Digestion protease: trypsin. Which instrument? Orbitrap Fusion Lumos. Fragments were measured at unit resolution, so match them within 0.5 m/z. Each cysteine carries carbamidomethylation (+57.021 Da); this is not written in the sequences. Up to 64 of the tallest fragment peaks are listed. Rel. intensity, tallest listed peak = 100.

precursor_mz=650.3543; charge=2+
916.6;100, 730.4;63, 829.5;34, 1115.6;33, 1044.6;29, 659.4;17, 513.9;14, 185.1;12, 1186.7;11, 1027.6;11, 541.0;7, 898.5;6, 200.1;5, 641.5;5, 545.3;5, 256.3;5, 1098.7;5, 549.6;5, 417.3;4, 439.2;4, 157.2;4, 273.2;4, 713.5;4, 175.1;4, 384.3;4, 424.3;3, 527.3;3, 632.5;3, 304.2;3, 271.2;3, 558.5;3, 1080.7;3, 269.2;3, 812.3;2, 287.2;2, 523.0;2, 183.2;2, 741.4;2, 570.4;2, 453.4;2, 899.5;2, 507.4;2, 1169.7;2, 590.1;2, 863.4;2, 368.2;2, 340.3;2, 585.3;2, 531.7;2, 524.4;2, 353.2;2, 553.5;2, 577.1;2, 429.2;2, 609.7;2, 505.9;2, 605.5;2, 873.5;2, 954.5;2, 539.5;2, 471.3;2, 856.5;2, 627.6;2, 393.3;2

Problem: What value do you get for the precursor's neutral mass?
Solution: Using (m/z − 1.00728) × 2, the mass is 1298.694 Da.

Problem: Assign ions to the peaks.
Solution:
* 175.1 = y1 +R
* 304.2 = y2 +E
* 417.3 = y3 +L
* 545.3 = y4 +Q
* 659.4 = y5 +N
* 730.4 = y6 +A
* 829.5 = y7 +V
* 916.6 = y8 +S
* 1044.6 = y9 +Q
* 523.0 = y9++
* 1115.6 = y10 +A
* 558.5 = y10++
* 1186.7 = y11 +A
* 185.1 = b2 +LA
* 256.3 = b3 +A
* 384.3 = b4 +Q
* 471.3 = b5 +S
* 570.4 = b6 +V
* 287.2 = y2-NH3
* 527.3 = y4-H2O
* 713.5 = y6-NH3
* 898.5 = y8-H2O
* 1027.6 = y9-NH3
* 513.9 = y9-H2O++
* 1098.7 = y10-NH3
* 1169.7 = y11-NH3
* 453.4 = b5-H2O

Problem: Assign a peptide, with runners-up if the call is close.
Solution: LAAQSVANQLER
Certainty: high, 99%
Could also be: none

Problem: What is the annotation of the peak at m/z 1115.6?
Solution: The peak at m/z 1115.6 belongs to y10, i.e. the last 10 residues (AQSVANQLER), charge 1+.

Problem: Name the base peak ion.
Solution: At m/z 916.6: y8, corresponding to the last 8 residues (SVANQLER), charge 1+.

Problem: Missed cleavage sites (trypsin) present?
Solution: There are none.